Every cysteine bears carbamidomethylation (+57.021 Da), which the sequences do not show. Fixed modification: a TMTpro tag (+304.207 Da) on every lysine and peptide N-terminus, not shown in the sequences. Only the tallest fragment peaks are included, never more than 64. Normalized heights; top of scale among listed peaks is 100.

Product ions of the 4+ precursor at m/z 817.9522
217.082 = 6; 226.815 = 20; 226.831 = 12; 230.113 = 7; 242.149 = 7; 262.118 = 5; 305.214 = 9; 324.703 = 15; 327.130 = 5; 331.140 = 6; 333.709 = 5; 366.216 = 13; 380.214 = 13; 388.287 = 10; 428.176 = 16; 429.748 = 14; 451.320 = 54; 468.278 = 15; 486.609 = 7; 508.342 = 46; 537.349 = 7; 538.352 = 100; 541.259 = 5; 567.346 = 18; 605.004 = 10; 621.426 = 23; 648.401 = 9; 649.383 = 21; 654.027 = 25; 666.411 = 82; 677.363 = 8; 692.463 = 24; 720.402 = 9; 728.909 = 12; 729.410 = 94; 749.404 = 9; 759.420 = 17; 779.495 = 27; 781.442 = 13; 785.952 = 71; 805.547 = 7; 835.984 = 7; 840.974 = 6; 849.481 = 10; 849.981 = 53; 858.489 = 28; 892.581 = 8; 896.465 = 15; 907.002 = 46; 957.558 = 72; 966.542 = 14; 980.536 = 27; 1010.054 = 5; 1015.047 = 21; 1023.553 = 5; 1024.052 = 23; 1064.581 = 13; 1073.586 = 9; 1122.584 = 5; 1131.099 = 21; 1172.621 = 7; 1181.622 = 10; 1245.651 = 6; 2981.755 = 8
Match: YVVDDEKLQNFSVDTQLQSK
Conf.: 99%
Competing matches: none in contention
Theoretical neutral mass: 3267.7809 Da | Bond coverage: 18 of 19 | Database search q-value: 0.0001 | Order not shown by the fragments: E6-K7
Peak labels: 451.320: y1 | 538.352: y2 | 333.709: y3^2 | 779.495: y4 | 468.278: b1 | 567.346: b2 | 666.411: b3 | 781.442: b4 | 896.465: b5 | 729.410: b7^2 | 785.952: b8^2 | 849.981: b9^2 | 907.002: b10^2 | 980.536: b11^2 | 1024.052: b12^2 | 1073.586: b13^2 | 1131.099: b14^2 | 1181.622: b15^2 | 1245.651: b16^2 | 649.383: y3-NH3 | 324.703: y3-H2O^2 | 648.401: b3-H2O | 720.402: b7-H2O^2 | 840.974: b9-H2O^2 | 1015.047: b12-H2O^2 | 1064.581: b13-H2O^2 | 1122.584: b14-NH3^2 | 1172.621: b15-H2O^2 | 217.082: internal DT | 230.113: internal TQ | 242.149: internal LQ | 262.118: internal NF | 305.214: intact tag

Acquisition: Peptides were generated by digestion with trypsin. The experiment used Orbitrap Fusion Lumos as its mass spectrometer.